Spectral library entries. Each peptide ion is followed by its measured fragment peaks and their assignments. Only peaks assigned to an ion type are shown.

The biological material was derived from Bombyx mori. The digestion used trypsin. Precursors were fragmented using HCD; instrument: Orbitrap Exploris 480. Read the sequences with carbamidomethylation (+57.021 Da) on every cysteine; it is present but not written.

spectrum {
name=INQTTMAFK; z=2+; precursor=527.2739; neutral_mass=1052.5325
mz	intensity %	annotation
120.081	100	imm(F)
129.102	73	y1-H2O
130.087	36	y1-NH3
147.113	72	y1
211.108	20	b2-NH3
228.135	41	b2
294.184	32	y2
339.166	34	b3-NH3
365.220	34	y3
496.260	25	y4
597.310	28	y5
698.353	49	y6
809.388	26	y7-NH3
826.412	29	y7
940.460	57	y8
}
Probability correct: 99%

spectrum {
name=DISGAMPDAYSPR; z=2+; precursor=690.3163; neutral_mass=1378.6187
mz	intensity %	annotation
145.061	7	SG internal
175.120	15	y1
201.124	77	a2
213.088	3	PD internal
216.099	24	SGA internal
229.119	20	b2
255.144	7	y2-NH3
272.173	9	y2
284.125	7	PDA internal
316.154	4	b3
342.176	4	y3-NH3
355.163	8	b4-H2O
359.207	5	y3
373.174	5	b4
403.195	11	y7²⁺
416.216	10	a5
426.200	3	b5-H2O
444.213	11	b5
522.268	3	y4
593.306	35	y5
708.340	6	y6
788.367	3	y7-NH3
805.386	100	y7
936.426	24	y8
1007.466	8	y9
1064.487	18	y10
1151.519	36	y11
}
Probability correct: 99%

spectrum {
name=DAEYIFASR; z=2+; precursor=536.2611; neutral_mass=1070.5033
mz	intensity %	annotation
120.081	86	imm(F)
136.076	58	imm(Y)
158.093	10	y1-NH3
159.076	97	a2
175.120	44	y1
187.072	82	b2
316.116	49	b3
316.161	9	y3-NH3
333.188	25	y3
463.233	9	y4-NH3
480.258	100	y4
593.343	75	y5
756.406	74	y6
867.439	11	y7-H2O
885.447	31	y7
}
Probability correct: 99%

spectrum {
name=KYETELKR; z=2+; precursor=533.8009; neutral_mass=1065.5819
mz	intensity %	annotation
136.076	18	imm(Y)
175.120	40	y1
416.303	9	y3
525.285	24	prec-NH3²⁺
545.342	7	y4
646.391	30	y5
757.429	7	y6-H2O
775.433	75	y6
938.495	100	y7
}
Probability correct: 99%